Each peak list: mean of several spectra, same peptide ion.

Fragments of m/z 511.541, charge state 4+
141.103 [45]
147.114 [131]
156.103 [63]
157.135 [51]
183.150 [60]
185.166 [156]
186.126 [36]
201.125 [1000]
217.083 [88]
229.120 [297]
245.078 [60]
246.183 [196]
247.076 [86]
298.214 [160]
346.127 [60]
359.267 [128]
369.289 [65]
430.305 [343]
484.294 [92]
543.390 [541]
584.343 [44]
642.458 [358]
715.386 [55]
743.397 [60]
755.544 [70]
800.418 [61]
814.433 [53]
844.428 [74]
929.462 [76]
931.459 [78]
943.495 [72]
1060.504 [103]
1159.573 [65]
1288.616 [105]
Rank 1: DIMDAGKLVTDELVIALVK, secure, 99%
Molecular formula: C91H159N21O29S
Monoisotopic mass: 2042.1333 Da
Residues the ladder does not order: D1-I2, M3-L8, T10-D11
Ions assigned: y1 at 147.114, internal GK at 186.126, a2 at 201.125, internal TD at 217.083, b2 at 229.120, internal DE at 245.078, y2 at 246.183, internal MD at 247.076, internal IAL at 298.214, internal TDE at 346.127, y3 at 359.267, y4 at 430.305, y5 at 543.390, y6 at 642.458, y7 at 755.544, b8 at 844.428, b9 at 943.495, b11 at 1159.573, b12 at 1288.616

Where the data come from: Material from Escherichia coli was analysed. Fragmented using HCD.